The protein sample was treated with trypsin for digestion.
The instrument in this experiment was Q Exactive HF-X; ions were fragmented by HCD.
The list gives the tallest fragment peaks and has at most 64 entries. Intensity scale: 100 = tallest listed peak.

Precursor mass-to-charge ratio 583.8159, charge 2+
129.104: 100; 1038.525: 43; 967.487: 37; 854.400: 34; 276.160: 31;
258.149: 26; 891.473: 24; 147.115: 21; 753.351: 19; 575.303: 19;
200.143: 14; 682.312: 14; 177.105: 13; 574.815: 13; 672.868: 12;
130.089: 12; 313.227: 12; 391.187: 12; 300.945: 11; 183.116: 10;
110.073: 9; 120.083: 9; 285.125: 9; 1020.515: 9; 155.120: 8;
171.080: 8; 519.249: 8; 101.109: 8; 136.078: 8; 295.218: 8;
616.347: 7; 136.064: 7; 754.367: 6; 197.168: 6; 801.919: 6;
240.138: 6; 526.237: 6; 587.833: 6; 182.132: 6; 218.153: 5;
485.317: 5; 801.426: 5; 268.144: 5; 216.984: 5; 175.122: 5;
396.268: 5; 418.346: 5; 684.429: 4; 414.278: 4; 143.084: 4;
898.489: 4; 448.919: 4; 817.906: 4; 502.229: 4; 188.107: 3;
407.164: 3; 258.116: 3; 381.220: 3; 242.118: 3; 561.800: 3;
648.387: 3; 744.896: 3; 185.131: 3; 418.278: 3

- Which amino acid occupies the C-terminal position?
  Lysine, K.

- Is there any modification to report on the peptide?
  No.

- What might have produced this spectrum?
  KALTAYQDEK
Match confidence: very strong
Other candidates: -

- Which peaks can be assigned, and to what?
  {"147.115": "y1", "276.160": "y2", "391.187": "y3", "519.249": "y4", "682.312": "y5", "753.351": "y6", "854.400": "y7", "967.487": "y8", "1038.525": "y9", "200.143": "b2", "313.227": "b3", "414.278": "b4", "485.317": "b5", "648.387": "b6", "891.473": "b8", "1020.515": "b9", "129.104": "y1-H2O", "130.089": "y1-NH3", "258.149": "y2-H2O", "182.132": "b2-H2O", "183.116": "b2-NH3", "295.218": "b3-H2O", "396.268": "b4-H2O", "101.109": "a1", "574.815": "prec-H2O++", "575.303": "prec-NH3++", "185.131": "internal-AL", "407.164": "internal-YQD", "136.078": "immonium Y"}

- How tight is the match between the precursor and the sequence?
  We calculate m/z 583.8062, so the error is +16.6 ppm.

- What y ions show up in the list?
  y1, y2, y3, y4, y5, y6, y7, y8 and y9.